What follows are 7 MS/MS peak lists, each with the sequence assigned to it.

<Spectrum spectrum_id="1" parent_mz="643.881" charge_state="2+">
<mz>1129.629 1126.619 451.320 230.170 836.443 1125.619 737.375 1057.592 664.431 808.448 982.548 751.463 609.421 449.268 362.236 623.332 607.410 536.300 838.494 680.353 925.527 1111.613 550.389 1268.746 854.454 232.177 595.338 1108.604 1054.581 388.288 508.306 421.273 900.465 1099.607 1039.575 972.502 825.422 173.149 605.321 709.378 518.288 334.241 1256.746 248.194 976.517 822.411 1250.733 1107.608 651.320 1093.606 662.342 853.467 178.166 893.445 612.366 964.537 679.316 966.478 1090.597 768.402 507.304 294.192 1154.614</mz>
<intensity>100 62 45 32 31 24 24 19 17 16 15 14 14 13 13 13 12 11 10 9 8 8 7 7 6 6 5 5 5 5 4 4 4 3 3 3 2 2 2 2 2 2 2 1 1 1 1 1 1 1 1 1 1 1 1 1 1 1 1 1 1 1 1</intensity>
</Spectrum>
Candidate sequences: {"[TMTpro]-GSSSGGVK[TMTpro]": "near certain"}
Protein match: Keratin, type II cytoskeletal 1 (KRT1, P04264)
Taxon: Homo sapiens
Order taken from the database: none
Fragment ions:
- 334.241: a1
- 362.236: b1
- 421.273: a2
- 449.268: b2
- 451.320: y1
- 508.306: a3
- 518.288: b3-H2O
- 536.300: b3
- 550.389: y2
- 595.338: a4
- 605.321: b4-H2O
- 607.410: y3
- 623.332: b4
- 662.342: b5-H2O
- 664.431: y4
- 680.353: b5
- 709.378: a6
- 737.375: b6
- 751.463: y5
- 808.448: a7
- 836.443: b7
- 838.494: y6
- 925.527: y7

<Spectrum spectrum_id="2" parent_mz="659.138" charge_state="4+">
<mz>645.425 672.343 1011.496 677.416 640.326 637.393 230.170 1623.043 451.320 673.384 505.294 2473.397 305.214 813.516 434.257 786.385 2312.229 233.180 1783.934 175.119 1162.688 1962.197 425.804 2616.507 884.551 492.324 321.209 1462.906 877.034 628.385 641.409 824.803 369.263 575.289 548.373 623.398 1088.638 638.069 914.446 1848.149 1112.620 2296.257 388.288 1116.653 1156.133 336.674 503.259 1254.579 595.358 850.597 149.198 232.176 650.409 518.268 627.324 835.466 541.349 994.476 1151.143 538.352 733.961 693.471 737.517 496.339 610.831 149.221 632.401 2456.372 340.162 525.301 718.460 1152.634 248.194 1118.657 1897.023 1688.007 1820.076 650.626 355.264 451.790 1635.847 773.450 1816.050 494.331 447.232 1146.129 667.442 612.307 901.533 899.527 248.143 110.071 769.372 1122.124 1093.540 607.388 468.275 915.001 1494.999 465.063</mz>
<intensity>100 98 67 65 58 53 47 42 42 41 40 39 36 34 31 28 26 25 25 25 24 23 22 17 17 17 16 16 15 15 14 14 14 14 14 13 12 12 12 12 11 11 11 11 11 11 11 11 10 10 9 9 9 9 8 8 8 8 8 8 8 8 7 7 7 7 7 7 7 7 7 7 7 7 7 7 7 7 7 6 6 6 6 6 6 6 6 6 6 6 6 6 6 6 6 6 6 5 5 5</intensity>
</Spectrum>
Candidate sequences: {"[TMTpro]-K[TMTpro]LPK[TMTpro]NEPQNPGANSAR": "near certain"}
Protein match: Ras-related protein Rab-5A (Rab5a, Q9CQD1)
Taxon: Mus musculus
Order taken from the database: P3-K4, N5-E6, N13-A15
Fragment ions:
- 175.119: y1
- 305.214: tag ion
- 336.674: y7²⁺
- 340.162: PQN internal
- 369.263: b1²⁺
- 425.804: b2²⁺
- 447.232: y4
- 518.268: y5
- 575.289: y6
- 672.343: y7
- 737.517: b1
- 773.450: PK[TMTpro]NE internal
- 786.385: y8
- 850.597: b2
- 914.446: y9
- 994.476: y10-NH3
- 1011.496: y10
- 1254.579: y12
- 1623.043: b6
- 1783.934: y14
- 1848.149: b8
- 1897.023: y15
- 1962.197: b9

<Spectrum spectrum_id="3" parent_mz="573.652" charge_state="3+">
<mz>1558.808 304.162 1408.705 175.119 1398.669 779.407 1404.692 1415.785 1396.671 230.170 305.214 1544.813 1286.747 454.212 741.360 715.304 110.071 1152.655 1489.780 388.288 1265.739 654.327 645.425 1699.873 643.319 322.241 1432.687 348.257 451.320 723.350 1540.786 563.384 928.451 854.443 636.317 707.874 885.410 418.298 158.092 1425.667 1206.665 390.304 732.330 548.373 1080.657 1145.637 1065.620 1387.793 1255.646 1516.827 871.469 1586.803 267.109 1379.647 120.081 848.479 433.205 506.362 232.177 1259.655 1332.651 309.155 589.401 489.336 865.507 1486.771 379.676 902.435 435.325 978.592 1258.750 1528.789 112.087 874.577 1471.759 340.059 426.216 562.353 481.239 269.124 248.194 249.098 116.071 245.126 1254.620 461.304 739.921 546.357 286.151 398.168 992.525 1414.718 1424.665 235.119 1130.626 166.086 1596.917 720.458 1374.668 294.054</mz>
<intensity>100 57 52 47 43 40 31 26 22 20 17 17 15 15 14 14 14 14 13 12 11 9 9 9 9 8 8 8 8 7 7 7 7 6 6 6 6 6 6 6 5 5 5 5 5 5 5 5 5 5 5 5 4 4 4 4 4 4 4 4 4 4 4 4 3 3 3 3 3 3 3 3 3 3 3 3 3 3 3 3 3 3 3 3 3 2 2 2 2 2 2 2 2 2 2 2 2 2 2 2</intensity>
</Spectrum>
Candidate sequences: {"[+304.2071]-C[+45.9877]LSSLK[+304.2071]EER": "very likely"}
Protein match: 6-phosphogluconate dehydrogenase, decarboxylating (Pgd, Q9DCD0)
Taxon: Mus musculus
Fragment ions:
- 112.087: Imm-R-NH3
- 158.092: y1-NH3
- 175.119: y1
- 286.151: y2-H2O
- 304.162: y2
- 305.214: tag ion
- 426.216: a1
- 433.205: y3
- 454.212: b1
- 636.317: b3-H2O
- 654.327: b3
- 720.458: SSLK[+304.2071] internal
- 723.350: b4-H2O
- 741.360: b4
- 848.479: y4-NH3
- 854.443: b5
- 865.507: y4
- 978.592: y5
- 1065.620: y6
- 1152.655: y7
- 1258.750: a6
- 1265.739: y8
- 1286.747: b6
- 1387.793: a7
- 1415.785: b7

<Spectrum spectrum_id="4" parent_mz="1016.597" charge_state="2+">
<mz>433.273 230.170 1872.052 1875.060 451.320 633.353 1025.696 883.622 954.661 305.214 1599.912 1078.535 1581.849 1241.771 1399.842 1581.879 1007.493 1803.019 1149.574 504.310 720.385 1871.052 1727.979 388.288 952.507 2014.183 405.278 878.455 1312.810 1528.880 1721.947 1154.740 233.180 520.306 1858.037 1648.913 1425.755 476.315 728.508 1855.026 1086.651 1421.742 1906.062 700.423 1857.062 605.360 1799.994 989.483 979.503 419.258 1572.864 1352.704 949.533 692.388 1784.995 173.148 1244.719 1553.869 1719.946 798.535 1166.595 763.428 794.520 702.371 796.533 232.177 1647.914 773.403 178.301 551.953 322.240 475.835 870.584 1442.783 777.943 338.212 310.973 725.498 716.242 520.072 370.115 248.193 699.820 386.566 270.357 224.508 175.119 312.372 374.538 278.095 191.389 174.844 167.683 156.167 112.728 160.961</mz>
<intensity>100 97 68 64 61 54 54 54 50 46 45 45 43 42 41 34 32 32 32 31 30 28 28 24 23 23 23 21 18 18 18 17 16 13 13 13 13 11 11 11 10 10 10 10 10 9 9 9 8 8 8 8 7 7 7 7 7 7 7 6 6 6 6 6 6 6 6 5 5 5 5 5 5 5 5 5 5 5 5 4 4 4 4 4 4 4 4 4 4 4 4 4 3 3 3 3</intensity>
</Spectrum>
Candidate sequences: {"[TMTpro]-QAESASEAAK[TMTpro]K[TMTpro]": "near certain"}
Protein match: B-cell receptor-associated protein 31 (Bcap31, Q61335)
Taxon: Mus musculus
Order taken from the database: none
Fragment ions:
- 305.214: tag ion
- 405.278: a1
- 433.273: b1
- 451.320: y1
- 476.315: a2
- 504.310: b2
- 605.360: a3
- 633.353: b3
- 692.388: a4
- 700.423: y8²⁺
- 702.371: b4-H2O
- 720.385: b4
- 878.455: b6
- 883.622: y2
- 954.661: y3
- 979.503: a7
- 989.483: b7-H2O
- 1007.493: b7
- 1025.696: y4
- 1078.535: b8
- 1149.574: b9
- 1154.740: y5
- 1241.771: y6
- 1312.810: y7
- 1399.842: y8
- 1528.880: y9
- 1553.869: a10
- 1581.879: b10
- 1599.912: y10

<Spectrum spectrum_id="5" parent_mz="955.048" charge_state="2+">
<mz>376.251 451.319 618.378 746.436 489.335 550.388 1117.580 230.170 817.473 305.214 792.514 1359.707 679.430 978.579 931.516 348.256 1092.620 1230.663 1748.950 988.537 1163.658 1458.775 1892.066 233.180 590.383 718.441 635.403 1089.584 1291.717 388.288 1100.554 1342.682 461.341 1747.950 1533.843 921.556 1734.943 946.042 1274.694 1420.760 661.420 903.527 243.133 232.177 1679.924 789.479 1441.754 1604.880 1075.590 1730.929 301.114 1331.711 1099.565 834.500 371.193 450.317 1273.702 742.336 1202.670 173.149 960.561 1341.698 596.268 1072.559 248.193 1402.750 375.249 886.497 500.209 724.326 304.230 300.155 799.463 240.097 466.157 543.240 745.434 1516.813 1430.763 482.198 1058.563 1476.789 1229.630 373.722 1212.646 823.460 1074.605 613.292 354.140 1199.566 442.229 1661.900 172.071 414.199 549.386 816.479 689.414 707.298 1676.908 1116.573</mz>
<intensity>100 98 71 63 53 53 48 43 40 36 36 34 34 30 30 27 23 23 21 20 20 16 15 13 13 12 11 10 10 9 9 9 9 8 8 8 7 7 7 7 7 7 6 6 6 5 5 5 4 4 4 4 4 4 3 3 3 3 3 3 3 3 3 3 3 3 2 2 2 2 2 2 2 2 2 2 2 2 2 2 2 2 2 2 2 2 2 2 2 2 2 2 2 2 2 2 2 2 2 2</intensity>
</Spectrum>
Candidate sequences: {"[TMTpro]-ALEQANGELEVK[TMTpro]": "near certain"}
Protein match: Keratin, type I cytoskeletal 19 (Krt19, P19001)
Taxon: Mus musculus
Order taken from the database: none
Fragment ions:
- 172.071: NG internal
- 243.133: LE internal
- 300.155: GEL internal
- 301.114: NGE internal
- 305.214: tag ion
- 348.256: a1
- 371.193: LEQ internal
- 376.251: b1
- 414.199: NGEL internal
- 442.229: LEQA internal
- 451.319: y1
- 461.341: a2
- 489.335: b2
- 550.388: y2
- 590.383: a3
- 618.378: b3
- 661.420: y3-H2O
- 679.430: y3
- 718.441: a4
- 746.436: b4
- 789.479: a5
- 792.514: y4
- 799.463: b5-H2O
- 817.473: b5
- 903.527: a6
- 921.556: y5
- 931.516: b6
- 946.042: parent-H2O²⁺
- 960.561: y6-H2O
- 978.579: y6
- 988.537: b7
- 1074.605: y7-H2O
- 1075.590: y7-NH3
- 1089.584: a8
- 1092.620: y7
- 1099.565: b8-H2O
- 1100.554: b8-NH3
- 1117.580: b8
- 1163.658: y8
- 1202.670: a9
- 1212.646: b9-H2O
- 1230.663: b9
- 1273.702: y9-H2O
- 1274.694: y9-NH3
- 1291.717: y9
- 1331.711: a10
- 1341.698: b10-H2O
- 1342.682: b10-NH3
- 1359.707: b10
- 1402.750: y10-H2O
- 1420.760: y10
- 1441.754: b11-NH3
- 1458.775: b11
- 1516.813: y11-NH3
- 1533.843: y11

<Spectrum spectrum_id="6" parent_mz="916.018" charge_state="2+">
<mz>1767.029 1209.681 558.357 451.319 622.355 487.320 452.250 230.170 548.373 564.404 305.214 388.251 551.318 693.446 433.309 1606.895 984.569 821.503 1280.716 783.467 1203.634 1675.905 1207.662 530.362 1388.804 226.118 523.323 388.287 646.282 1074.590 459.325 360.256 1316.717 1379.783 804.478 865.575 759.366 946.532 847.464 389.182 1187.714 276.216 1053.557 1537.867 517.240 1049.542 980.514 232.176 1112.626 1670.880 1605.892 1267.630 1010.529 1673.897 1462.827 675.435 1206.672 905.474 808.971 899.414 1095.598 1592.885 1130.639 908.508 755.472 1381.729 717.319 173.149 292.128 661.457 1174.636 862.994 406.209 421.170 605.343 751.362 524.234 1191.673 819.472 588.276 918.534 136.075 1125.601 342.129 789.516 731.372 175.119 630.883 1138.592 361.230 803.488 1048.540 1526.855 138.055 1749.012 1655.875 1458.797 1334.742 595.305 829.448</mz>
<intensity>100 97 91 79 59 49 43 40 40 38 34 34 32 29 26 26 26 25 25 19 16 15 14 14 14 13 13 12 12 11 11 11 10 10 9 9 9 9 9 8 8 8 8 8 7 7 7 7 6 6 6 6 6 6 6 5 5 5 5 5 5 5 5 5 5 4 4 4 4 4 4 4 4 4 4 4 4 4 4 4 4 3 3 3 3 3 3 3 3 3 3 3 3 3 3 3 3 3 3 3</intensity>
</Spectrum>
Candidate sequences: {"[TMTpro]-M[Oxidation]VAPQYQELK[TMTpro]": "near certain"}
Order taken from the database: none
Fragment ions:
- 136.075: Imm-Y
- 305.214: tag ion
- 389.182: PQY internal
- 421.170: YQE internal
- 433.309: y1-H2O
- 451.319: y1
- 452.250: b1
- 487.320: b2-CH4SO
- 517.240: PQYQ internal
- 523.323: a2
- 551.318: b2
- 558.357: b3-CH4SO
- 564.404: y2
- 605.343: y7²⁺
- 622.355: b3
- 646.282: PQYQE internal
- 675.435: y3-H2O
- 693.446: y3
- 759.366: PQYQEL internal
- 783.467: b5-CH4SO
- 803.488: y4-H2O
- 804.478: y4-NH3
- 819.472: a5
- 821.503: y4
- 829.448: b5-H2O
- 847.464: b5
- 946.532: b6-CH4SO
- 984.569: y5
- 1010.529: b6
- 1074.590: b7-CH4SO
- 1095.598: y6-NH3
- 1112.626: y6
- 1138.592: b7
- 1191.673: y7-H2O
- 1203.634: b8-CH4SO
- 1209.681: y7
- 1267.630: b8
- 1280.716: y8
- 1316.717: b9-CH4SO
- 1379.783: y9

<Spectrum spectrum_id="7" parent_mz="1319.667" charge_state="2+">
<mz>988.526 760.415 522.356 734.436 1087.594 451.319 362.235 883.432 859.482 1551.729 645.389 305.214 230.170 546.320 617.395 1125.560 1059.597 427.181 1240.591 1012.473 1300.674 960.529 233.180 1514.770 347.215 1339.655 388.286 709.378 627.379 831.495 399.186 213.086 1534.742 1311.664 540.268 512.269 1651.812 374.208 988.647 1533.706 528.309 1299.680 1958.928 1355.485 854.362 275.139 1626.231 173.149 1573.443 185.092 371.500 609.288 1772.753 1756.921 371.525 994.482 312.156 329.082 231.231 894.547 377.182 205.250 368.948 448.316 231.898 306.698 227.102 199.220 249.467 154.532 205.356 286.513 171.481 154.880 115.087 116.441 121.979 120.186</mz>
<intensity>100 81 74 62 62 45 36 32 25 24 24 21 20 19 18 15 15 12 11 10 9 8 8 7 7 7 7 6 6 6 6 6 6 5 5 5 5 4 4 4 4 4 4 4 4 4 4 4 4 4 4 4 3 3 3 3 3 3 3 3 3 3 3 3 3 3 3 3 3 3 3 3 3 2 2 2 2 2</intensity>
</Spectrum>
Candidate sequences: {"[+304.2071]-GPSVDVEVPDVDLEC[+45.9877]PDAK[+304.2071]": "very likely"}
Protein match: AHNAK nucleoprotein (Ahnak, E9Q616)
Taxon: Mus musculus
Fragment ions:
- 185.092: PS internal
- 213.086: PD internal
- 305.214: tag ion
- 312.156: VPD internal
- 362.235: b1
- 399.186: PSVD internal
- 427.181: PDVD internal
- 451.319: y1
- 522.356: y2
- 528.309: b3-H2O
- 540.268: PDVDL internal
- 546.320: b3
- 617.395: a4
- 627.379: b4-H2O
- 645.389: b4
- 734.436: y4
- 760.415: b5
- 859.482: b6
- 883.432: y5
- 960.529: a7
- 988.526: b7
- 1012.473: y6
- 1059.597: a8
- 1087.594: b8
- 1125.560: y7
- 1240.591: y8
- 1299.680: b10
- 1339.655: y9
- 1551.729: y11

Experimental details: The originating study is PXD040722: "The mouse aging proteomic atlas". Sample source (organism): Mus musculus. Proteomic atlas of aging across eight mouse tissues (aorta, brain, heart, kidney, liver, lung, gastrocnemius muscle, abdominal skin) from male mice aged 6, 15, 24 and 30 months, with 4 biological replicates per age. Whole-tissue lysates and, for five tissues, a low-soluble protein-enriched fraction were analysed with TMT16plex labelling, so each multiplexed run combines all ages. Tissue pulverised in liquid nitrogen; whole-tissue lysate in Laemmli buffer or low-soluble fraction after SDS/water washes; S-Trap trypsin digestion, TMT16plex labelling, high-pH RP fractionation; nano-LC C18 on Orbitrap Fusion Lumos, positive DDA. Proteins were digested with trypsin. Data acquired on Orbitrap Fusion Lumos.